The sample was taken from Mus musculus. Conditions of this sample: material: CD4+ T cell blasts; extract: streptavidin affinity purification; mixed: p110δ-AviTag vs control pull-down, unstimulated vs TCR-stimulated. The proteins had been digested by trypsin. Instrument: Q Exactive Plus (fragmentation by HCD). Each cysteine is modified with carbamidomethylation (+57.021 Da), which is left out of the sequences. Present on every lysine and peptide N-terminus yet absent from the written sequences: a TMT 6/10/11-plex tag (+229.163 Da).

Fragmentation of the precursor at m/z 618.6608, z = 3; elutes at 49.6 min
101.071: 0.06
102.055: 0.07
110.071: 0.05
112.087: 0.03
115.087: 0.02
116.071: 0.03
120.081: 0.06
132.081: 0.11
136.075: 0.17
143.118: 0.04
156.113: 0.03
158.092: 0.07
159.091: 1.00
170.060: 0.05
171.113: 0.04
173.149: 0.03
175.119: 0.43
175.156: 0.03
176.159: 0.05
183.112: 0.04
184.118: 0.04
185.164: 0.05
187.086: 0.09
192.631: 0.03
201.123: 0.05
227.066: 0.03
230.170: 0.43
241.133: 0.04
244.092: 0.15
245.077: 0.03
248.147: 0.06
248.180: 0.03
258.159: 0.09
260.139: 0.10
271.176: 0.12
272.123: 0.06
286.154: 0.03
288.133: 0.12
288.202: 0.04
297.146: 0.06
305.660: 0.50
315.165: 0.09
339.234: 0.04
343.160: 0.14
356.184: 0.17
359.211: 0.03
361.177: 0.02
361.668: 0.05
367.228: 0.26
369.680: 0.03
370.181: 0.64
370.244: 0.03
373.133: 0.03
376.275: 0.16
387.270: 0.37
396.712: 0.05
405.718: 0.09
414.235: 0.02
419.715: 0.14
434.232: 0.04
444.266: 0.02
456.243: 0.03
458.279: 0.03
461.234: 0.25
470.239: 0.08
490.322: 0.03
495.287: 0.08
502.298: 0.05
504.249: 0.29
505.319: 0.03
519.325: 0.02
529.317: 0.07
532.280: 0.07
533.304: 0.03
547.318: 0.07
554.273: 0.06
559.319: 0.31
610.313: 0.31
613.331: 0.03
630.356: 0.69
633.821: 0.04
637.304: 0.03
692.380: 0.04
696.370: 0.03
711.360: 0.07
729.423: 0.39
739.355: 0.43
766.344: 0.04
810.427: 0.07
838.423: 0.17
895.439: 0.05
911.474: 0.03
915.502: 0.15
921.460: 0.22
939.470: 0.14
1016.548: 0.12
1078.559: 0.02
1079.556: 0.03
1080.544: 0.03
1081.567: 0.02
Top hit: HQDEVTWVAGDVIR 0.99
Calculated monoisotopic mass: 1852.9635 Da; Error: -1.6 ppm; Intensity explained: 78%; Cleavages seen: 13 of 13; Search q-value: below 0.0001; Observed mass: 1852.961 Da; Residues whose order the peaks leave open: none
Interpreted peaks:
101.07: Q immonium
102.06: E immonium
110.07: H immonium
112.09: R-NH3 immonium
143.12: internal VA-CO
158.09: y1-NH3
159.09: W immonium
171.11: internal VA
175.12: y1
183.11: internal VT-H2O
184.12: b1 2+
201.12: internal VT
227.07: internal DE-H2O
230.17: whole tag
244.09: internal QD
245.08: internal DE
248.15: b2 2+
258.16: internal WV-CO
260.14: internal TW-CO
271.18: y2-NH3
272.12: internal GDV
286.15: internal WV
288.13: internal TW
288.20: y2
297.15: b3-NH3 2+
305.66: b3 2+
339.23: a1
343.16: internal VAGD
361.18: b4-H2O 2+
361.67: b4-NH3 2+
367.23: b1
370.18: b4 2+
370.24: y3-NH3
373.13: internal QDE
387.27: y3
419.72: b5 2+
461.23: b6-H2O 2+
470.24: b6 2+
495.29: b2
502.30: y4
554.27: b7-H2O 2+
559.32: y5
610.31: b3
613.33: y6-NH3
630.36: y6
711.36: a4
729.42: y7
739.36: b4
810.43: a5
838.42: b5
911.47: a6
915.50: y8
921.46: b6-H2O
939.47: b6
1016.55: y9